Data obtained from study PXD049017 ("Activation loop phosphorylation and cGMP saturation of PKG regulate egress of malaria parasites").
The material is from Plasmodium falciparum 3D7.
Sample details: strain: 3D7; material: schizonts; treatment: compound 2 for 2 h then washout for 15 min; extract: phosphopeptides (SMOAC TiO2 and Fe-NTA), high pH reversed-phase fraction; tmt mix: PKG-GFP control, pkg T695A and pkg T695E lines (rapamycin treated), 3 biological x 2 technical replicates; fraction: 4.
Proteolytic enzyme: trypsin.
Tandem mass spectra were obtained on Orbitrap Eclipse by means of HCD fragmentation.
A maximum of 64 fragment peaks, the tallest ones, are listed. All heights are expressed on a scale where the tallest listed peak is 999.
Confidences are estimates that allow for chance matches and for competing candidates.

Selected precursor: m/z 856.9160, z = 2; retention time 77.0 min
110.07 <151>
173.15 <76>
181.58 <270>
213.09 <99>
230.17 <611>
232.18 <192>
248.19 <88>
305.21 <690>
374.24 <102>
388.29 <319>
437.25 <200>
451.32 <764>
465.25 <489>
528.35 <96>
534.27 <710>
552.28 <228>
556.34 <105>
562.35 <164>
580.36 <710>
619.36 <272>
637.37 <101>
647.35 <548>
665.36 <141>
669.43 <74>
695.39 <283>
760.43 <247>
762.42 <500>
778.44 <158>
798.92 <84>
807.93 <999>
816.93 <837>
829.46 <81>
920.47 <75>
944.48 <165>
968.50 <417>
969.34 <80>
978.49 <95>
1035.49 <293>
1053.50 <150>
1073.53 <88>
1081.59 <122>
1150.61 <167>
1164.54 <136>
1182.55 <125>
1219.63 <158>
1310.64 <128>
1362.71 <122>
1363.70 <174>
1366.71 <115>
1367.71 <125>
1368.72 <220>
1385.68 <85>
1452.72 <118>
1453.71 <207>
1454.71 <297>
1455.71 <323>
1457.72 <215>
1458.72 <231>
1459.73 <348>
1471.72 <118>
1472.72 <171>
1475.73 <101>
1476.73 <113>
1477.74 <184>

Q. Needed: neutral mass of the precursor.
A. M = (m/z − 1.00728) × 2 = 1711.817 Da.

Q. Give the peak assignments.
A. precursor-98(2+) at 807.93, y1 at 451.32, b2-98 at 534.27, y2 at 580.36, cleaved tag at 305.21, b3-98 at 647.35, b1 at 465.25, y5 at 968.50, b6-98 at 1035.49, y3 at 695.39, b4-98 at 760.43, a1 at 437.25, y7-98 at 1150.61, y2-18 at 562.35, b7-98 at 1164.54, y6 at 1081.59, b5-98 at 920.47

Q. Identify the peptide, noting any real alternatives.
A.
#1 [+304.2071]-C[+57.0215]S[+79.9663]ILC[+57.0215]DEK[+304.2071], 0.99

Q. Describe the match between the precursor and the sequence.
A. Calculated m/z 856.9158 implies an error of +0.2 ppm.

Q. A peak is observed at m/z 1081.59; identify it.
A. Ion y6 is the peak at m/z 1081.59: the last 6 residues (ILCDEK), charge 1+.